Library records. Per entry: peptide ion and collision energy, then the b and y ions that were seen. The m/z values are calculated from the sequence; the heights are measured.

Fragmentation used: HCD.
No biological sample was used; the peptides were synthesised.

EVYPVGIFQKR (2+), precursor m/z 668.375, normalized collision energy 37
175.119; 30 y1 | 229.118; 31 b2 | 303.214; 4 y2 | 374.727; 6 y6++ | 392.182; 2 b3 | 424.261; 6 y7++
431.272; 5 y3 | 472.787; 21 y8++ | 554.319; 4 y9++ | 578.341; 20 y4 | 691.425; 8 y5 | 748.446; 80 y6
847.515; 34 y7 | 944.568; 100 y8 | 1107.631; 14 y9

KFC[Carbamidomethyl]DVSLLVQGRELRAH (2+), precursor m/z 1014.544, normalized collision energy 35
156.077; 18 y1 | 227.114; 5 y2 | 276.171; 3 b2 | 383.215; 3 y3 | 436.201; 6 b3 | 496.299; 23 y4
551.228; 19 b4 | 625.342; 6 y5 | 646.383; 3 y11++ | 650.297; 8 b5 | 689.899; 5 y12++ | 737.329; 4 b6
739.434; 100 y13++ | 796.947; 8 y14++ | 838.464; 4 y7 | 850.413; 5 b7 | 876.962; 10 y15++ | 901.491; 19 b15++
937.009; 17 b16++ | 950.497; 11 y16++ | 963.497; 6 b8 | 966.523; 6 y8 | 1062.565; 3 b9 | 1065.591; 3 y9
1178.675; 2 y10 | 1378.791; 2 y12 | 1532.789; 3 b13

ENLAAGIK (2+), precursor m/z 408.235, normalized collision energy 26
147.113; 27 y1 | 244.093; 14 b2 | 260.197; 7 y2 | 286.692; 5 y6++ | 317.218; 41 y3 | 343.713; 1 y7++
357.177; 2 b3 | 388.255; 100 y4 | 459.293; 97 y5 | 572.377; 49 y6 | 686.420; 9 y7

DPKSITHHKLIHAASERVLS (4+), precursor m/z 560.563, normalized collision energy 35
106.050; 27 y1 | 110.071; 93 immonium H | 213.087; 12 b2 | 219.134; 9 y2 | 302.177; 2 y5++ | 341.182; 3 b3
381.211; 1 y7++ | 390.206; 2 b7++ | 399.231; 1 y11+++ | 428.214; 4 b4 | 441.930; 1 y12+++ | 458.735; 3 b8++
474.303; 10 y4 | 485.259; 56 y9++ | 487.616; 53 y13+++ | 493.612; 7 b13+++ | 517.291; 6 b14+++ | 533.302; 16 y14+++
541.298; 3 b5 | 541.801; 7 y10++ | 566.985; 18 y15+++ | 579.325; 2 b10++ | 603.346; 16 y5 | 604.680; 9 y16+++
633.690; 100 y17+++ | 642.346; 4 b6 | 662.391; 30 y12++ | 676.388; 58 y18+++ | 690.378; 66 y6 | 704.396; 7 b12++
708.739; 6 y19+++ | 730.920; 28 y13++ | 761.415; 77 y7 | 779.405; 5 b7 | 799.450; 9 y14++ | 832.452; 59 y8
849.974; 7 y15++ | 950.032; 5 y17++ | 969.511; 13 y9 | 1082.595; 4 y10 | 1195.679; 3 y11

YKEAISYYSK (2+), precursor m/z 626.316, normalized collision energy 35
147.113; 37 y1 | 234.145; 87 y2 | 292.166; 42 b2 | 303.168; 2 b5++ | 397.208; 85 y3 | 421.208; 43 b3
492.245; 10 b4 | 544.785; 27 y9++ | 560.271; 33 y4 | 605.329; 5 b5 | 647.304; 74 y5 | 692.361; 9 b6
760.388; 31 y6 | 831.425; 59 y7 | 855.425; 7 b7 | 960.467; 100 y8 | 1018.488; 2 b8 | 1088.562; 9 y9

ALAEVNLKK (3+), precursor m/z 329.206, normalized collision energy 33
147.113; 54 y1 | 185.128; 53 b2 | 251.671; 3 y4++ | 256.166; 5 b3 | 275.208; 100 y2 | 301.205; 8 y5++
365.727; 4 y6++ | 385.208; 1 b4 | 388.292; 43 y3 | 401.245; 8 y7++ | 502.335; 71 y4 | 601.403; 84 y5
730.446; 30 y6 | 801.483; 12 y7

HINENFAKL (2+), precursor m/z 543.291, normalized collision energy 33
132.102; 7 y1 | 251.150; 75 b2 | 260.197; 85 y2 | 304.643; 9 b5++ | 331.234; 16 y3 | 365.193; 12 b3
378.177; 5 b6++ | 478.302; 8 y4 | 494.236; 31 b4 | 592.345; 8 y5 | 608.279; 91 b5 | 721.388; 4 y6
755.347; 100 b6 | 826.384; 98 b7 | 835.431; 52 y7 | 948.515; 27 y8 | 954.479; 2 b8

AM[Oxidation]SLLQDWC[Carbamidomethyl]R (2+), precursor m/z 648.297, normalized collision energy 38
175.119; 39 y1 | 219.080; 54 b2 | 306.112; 36 b3 | 335.150; 17 y2 | 419.196; 4 b4 | 521.229; 100 y3
636.256; 32 y4 | 764.314; 61 y5 | 877.398; 84 y6 | 990.483; 28 y7 | 1077.515; 85 y8

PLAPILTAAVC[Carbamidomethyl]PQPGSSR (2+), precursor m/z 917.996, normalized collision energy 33
175.119; 4 y1 | 211.144; 100 b2 | 262.151; 2 y2 | 282.181; 75 b3 | 349.183; 1 y3 | 379.234; 17 b4
406.204; 2 y4 | 492.318; 19 b5 | 503.257; 34 y5 | 605.402; 15 b6 | 631.316; 3 y6 | 706.450; 6 b7
728.369; 59 y7 | 777.409; 5 y15++ | 812.927; 1 y16++ | 848.524; 5 b9 | 888.399; 73 y8 | 947.592; 2 b10
987.468; 52 y9 | 1058.505; 70 y10 | 1107.623; 1 b11 | 1129.542; 65 y11 | 1230.590; 94 y12 | 1343.674; 49 y13
1456.758; 8 y14 | 1553.810; 52 y15 | 1624.848; 7 y16

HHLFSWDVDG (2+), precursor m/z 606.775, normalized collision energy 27
191.066; 32 y2 | 275.125; 15 b2 | 290.135; 8 y3 | 388.209; 8 b3 | 404.698; 5 b6++ | 405.162; 1 y4
462.212; 100 b7++ | 511.746; 8 b8++ | 535.278; 14 b4 | 569.259; 12 b9++ | 622.310; 13 b5 | 808.389; 10 b6
923.416; 77 b7 | 1022.484; 21 b8

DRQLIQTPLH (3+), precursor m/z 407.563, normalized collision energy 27
156.077; 35 y1 | 183.610; 4 y3++ | 200.601; 2 b3++ | 234.134; 1 y4++ | 257.143; 2 b4++ | 269.161; 7 y2
272.135; 3 b2 | 298.164; 1 y5++ | 313.685; 2 b5++ | 366.214; 30 y3 | 377.714; 1 b6++ | 400.194; 38 b3
428.238; 1 b7++ | 467.261; 17 y4 | 513.278; 100 b4 | 595.320; 12 y5 | 626.362; 22 b5 | 708.404; 2 y6
754.421; 3 b6

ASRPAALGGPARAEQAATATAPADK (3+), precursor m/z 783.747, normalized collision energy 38
147.113; 44 y1 | 159.076; 12 b2 | 262.140; 69 y2 | 315.178; 49 b3 | 333.177; 22 y3 | 430.230; 100 y4
653.355; 25 b14++ | 667.389; 13 b7 | 717.384; 24 b15++ | 724.410; 13 b8 | 752.903; 31 b16++ | 788.421; 32 b17++
838.945; 26 b18++ | 874.464; 23 b19++ | 916.473; 50 y10 | 924.987; 57 b20++ | 960.506; 30 b21++ | 1102.064; 14 b24++

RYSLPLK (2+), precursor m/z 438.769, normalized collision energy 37
147.113; 21 y1 | 260.197; 4 y2 | 260.648; 1 b4++ | 309.174; 1 b5++ | 320.172; 2 b2 | 357.250; 5 y3
407.204; 18 b3 | 470.334; 1 y4 | 520.288; 100 b4 | 557.366; 1 y5 | 617.341; 5 b5 | 720.429; 1 y6
730.425; 6 b6